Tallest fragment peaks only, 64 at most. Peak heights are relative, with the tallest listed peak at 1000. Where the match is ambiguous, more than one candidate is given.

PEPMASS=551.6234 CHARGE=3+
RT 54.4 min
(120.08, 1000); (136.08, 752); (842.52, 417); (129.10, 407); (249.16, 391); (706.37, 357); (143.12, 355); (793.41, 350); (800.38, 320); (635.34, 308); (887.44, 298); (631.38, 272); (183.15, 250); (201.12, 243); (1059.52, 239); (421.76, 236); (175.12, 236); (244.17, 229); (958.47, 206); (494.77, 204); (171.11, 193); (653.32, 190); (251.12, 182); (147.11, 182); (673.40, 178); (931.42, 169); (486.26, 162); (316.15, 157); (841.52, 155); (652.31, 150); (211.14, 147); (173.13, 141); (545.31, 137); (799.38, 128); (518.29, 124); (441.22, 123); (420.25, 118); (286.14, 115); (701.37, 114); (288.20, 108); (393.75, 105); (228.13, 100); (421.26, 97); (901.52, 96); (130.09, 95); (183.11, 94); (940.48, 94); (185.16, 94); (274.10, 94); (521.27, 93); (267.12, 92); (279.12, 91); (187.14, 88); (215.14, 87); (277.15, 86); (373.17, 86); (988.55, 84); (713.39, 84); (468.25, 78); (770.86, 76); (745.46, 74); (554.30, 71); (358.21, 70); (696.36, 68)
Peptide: LSADVLNFSASQSSVK (0.99)
Molecular formula: C71H117N19O26; Mass error: +4.0 ppm; Matched intensity: 35%; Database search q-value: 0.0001; Neutral mass: 1651.848 Da; Stretches of unproven order: L1-S2, A3-V5, L6-N7, S11-Q12, S13-V15
Annotated peaks:
(120.08, 1000) [immonium F]; (136.08, 752) [n/a]; (842.52, 417) [n/a]; (129.10, 407) [y1-H2O]; (249.16, 391) [n/a]; (706.37, 357) [y7]; (143.12, 355) [n/a]; (793.41, 350) [y8]; (800.38, 320) [n/a]; (635.34, 308) [y6]; (887.44, 298) [n/a]; (631.38, 272) [n/a]; (183.15, 250) [n/a]; (201.12, 243) [b2]; (1059.52, 239) [n/a]; (421.76, 236) [n/a]; (175.12, 236) [n/a]; (244.17, 229) [a3]; (958.47, 206) [n/a]; (494.77, 204) [n/a]; (171.11, 193) [n/a]; (653.32, 190) [n/a]; (251.12, 182) [n/a]; (147.11, 182) [y1]; (673.40, 178) [n/a]; (931.42, 169) [n/a]; (486.26, 162) [b5]; (316.15, 157) [n/a]; (841.52, 155) [n/a]; (652.31, 150) [n/a]; (211.14, 147) [n/a]; (173.13, 141) [a2]; (545.31, 137) [n/a]; (799.38, 128) [n/a]; (518.29, 124) [n/a]; (441.22, 123) [n/a]; (420.25, 118) [y4]; (286.14, 115) [internal ADV]; (701.37, 114) [n/a]; (288.20, 108) [n/a]; (393.75, 105) [n/a]; (228.13, 100) [n/a]; (421.26, 97) [n/a]; (901.52, 96) [n/a]; (130.09, 95) [y1-NH3]; (183.11, 94) [b2-H2O]; (940.48, 94) [y9]; (185.16, 94) [n/a]; (274.10, 94) [internal SAD]; (521.27, 93) [n/a]; (267.12, 92) [n/a]; (279.12, 91) [n/a]; (187.14, 88) [n/a]; (215.14, 87) [n/a]; (277.15, 86) [n/a]; (373.17, 86) [internal SADV]; (988.55, 84) [n/a]; (713.39, 84) [b7]; (468.25, 78) [b5-H2O]; (770.86, 76) [n/a]; (745.46, 74) [n/a]; (554.30, 71) [n/a]; (358.21, 70) [n/a]; (696.36, 68) [b7-NH3]
Looks chimeric with: LYSDITAGEFLHER (3+), giving y1 175.12, b2 277.15, y3 441.22, y4 554.30, y5 701.37, y7 887.44, y8 958.47, y9 1059.52

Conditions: organism=Maribacter sp. MAR_2009_72. Proteins were subjected to digestion with trypsin. Spectra were acquired by HCD fragmentation; the instrument was Q Exactive HF.